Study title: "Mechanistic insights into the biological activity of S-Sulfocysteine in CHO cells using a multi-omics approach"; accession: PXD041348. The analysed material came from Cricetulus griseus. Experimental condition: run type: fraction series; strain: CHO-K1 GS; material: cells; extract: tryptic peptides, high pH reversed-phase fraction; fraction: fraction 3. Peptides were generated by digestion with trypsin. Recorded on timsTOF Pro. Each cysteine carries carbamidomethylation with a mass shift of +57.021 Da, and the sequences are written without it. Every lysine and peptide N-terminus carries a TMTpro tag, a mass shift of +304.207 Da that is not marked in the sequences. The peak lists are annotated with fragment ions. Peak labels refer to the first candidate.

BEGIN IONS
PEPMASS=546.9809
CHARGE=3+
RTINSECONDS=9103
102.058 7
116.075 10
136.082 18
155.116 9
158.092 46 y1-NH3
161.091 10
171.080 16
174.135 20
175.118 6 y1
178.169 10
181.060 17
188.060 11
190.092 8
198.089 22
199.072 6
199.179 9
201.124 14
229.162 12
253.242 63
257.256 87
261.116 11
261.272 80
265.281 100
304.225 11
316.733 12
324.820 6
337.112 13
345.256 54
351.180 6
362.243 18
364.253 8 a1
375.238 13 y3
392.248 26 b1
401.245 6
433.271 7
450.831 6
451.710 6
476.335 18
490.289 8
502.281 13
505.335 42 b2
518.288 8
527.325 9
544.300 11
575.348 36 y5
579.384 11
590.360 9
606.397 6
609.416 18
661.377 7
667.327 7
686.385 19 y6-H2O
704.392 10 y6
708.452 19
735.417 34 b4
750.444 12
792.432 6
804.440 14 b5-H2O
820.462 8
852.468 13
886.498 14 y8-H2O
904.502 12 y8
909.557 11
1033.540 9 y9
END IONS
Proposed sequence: SLTESLESILSR
Confidence: 0.99
PTMs: only the fixed ones
Molecular formula: C64[13C]7H124N16[15N]2O25
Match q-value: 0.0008
Order taken from the database: S5-L6, S8-I9, L10-S11